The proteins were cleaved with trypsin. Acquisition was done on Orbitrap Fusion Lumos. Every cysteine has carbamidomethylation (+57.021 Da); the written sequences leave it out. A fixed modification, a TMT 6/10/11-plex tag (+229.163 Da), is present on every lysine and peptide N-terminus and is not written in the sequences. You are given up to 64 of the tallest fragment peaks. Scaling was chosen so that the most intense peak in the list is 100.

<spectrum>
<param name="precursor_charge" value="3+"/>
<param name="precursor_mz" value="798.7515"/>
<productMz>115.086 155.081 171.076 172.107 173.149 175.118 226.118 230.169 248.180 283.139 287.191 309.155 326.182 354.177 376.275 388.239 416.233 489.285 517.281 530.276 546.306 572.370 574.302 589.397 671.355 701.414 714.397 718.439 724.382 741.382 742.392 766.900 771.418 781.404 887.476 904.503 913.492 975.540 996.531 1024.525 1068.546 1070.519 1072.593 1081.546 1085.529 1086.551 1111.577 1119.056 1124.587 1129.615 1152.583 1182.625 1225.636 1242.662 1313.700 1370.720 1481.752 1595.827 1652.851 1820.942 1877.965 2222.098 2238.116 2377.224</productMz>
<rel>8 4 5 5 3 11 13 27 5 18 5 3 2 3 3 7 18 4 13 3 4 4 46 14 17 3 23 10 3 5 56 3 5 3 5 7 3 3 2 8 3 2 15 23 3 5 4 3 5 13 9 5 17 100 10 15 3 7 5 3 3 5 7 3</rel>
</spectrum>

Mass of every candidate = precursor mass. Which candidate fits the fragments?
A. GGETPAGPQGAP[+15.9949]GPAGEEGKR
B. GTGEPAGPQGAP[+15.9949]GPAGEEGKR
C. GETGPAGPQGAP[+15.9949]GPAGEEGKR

Answer: C
Counting the matched b and y ions gives 20 for A, 21 for B and 23 for C.

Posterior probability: 0.90
Peak identities: 175.118 [y1], 589.397 [y3], 718.439 [y4], 904.503 [y6], 975.540 [y7], 1072.593 [y8], 1129.615 [y9], 1242.662 [y10], 1313.700 [y11], 1370.720 [y12], 1595.827 [y14], 1652.851 [y15], 1820.942 [y17], 1877.965 [y18], 287.191 [b1], 416.233 [b2], 517.281 [b3], 574.302 [b4], 671.355 [b5], 742.392 [b6], 1024.525 [b9], 1081.546 [b10], 1152.583 [b11], 572.370 [y3-NH3], 701.414 [y4-NH3], 887.476 [y6-NH3], 1225.636 [y10-NH3], 1481.752 [y13-NH3], 741.382 [y13-NH3++], 724.382 [b6-H2O], 781.404 [b7-H2O], 388.239 [a2], 489.285 [a3], 546.306 [a4], 714.397 [a6], 996.531 [a9], 1124.587 [a11], 155.081 [internal GP], 171.076 [internal P[+15.9949]G], 226.118 [internal PQ], 283.139 [internal GPQ], 354.177 [internal AGPQ], 230.169 [tag ion]